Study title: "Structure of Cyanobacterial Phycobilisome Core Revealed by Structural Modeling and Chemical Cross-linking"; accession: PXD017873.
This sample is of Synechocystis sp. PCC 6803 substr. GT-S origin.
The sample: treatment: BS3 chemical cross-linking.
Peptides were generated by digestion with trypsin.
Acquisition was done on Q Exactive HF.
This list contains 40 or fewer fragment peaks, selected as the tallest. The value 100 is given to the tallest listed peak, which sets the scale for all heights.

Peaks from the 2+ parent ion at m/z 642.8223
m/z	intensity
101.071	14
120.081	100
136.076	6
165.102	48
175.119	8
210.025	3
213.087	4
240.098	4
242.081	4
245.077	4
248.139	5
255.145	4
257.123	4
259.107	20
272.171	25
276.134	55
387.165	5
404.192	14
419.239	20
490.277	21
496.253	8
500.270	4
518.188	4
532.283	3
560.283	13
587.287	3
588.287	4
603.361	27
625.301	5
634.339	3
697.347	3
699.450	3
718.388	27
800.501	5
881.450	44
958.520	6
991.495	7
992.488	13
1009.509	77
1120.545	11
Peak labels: 175.12: y_1 +R, 272.17: y_2 +P, 419.24: y_3 +F, 490.28: y_4 +A, 603.36: y_5 +L, 718.39: y_6 +D, 881.45: y_7 +Y, 1009.51: y_8 +Q, 276.13: b_2 +FQ, 404.19: b_3 +Q, 255.15: y_2-NH3, 991.50: y_8-H2O, 992.49: y_8-NH3, 496.25: y_8-H2O²⁺, 1120.55: y_9-NH3, 560.28: y_9-H2O²⁺, 259.11: b_2-NH3, 387.17: b_3-NH3, 248.14: a_2, 257.12: QQ internal, 101.07: immonium Q, 120.08: immonium F, 136.08: immonium Y
Candidate: FQQYDLAFPR
Confidence: 0.99
Calculated monoisotopic mass: 1283.6299 Da
Protein: Sll0837 protein (sll0837, P73762)
Taxon: Synechocystis sp.